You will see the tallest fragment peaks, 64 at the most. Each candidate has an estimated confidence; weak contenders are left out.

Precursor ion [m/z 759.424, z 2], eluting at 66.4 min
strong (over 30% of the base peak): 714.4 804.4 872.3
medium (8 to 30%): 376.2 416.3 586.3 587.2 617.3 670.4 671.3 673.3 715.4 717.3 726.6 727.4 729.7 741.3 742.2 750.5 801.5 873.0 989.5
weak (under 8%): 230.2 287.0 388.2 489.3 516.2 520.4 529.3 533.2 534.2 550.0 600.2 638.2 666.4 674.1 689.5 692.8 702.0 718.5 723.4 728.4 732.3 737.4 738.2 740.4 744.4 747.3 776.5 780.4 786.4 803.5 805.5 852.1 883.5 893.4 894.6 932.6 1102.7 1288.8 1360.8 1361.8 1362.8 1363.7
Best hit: (tmt)-GELGMSPPGSK(tmt) - high, 99%
Formula: C60[13C]8H114N14[15N]2O20S; Theoretical neutral mass: 1516.8325 Da; Matched intensity: 39%; Cleavages seen: 9 of 10; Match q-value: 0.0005; From protein: Chromobox protein homolog 2 (CBX2, Q14781); Neutral mass: 1516.833 Da; Order taken from the database: G9-S10
Ions assigned:
b1 287.0
y1 376.2
a2 388.2
b2 416.3
y3 520.4
b3 529.3
b4 586.3
y4 617.3
a5 689.5
y5 714.4
y5 13C 715.4
b5 717.3
precursor-H2O++ 750.5
b6-H2O 786.4
y6 801.5
b6 804.4
b6 13C 805.5
b7-H2O 883.5
y7 932.6
y8 989.5
y9 1102.7

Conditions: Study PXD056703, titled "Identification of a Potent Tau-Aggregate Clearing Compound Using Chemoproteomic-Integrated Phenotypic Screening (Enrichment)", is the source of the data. The sample derives from Homo sapiens. Sample details: strain: SH-SY5Y; material: cell lysate; extract: streptavidin enrichment of probe-labelled proteins. Cleavage enzyme: trypsin. The fragmentation method was CID, and the measurements were made on Orbitrap Fusion Lumos. Fragments were measured at unit resolution, so match them within 0.5 m/z.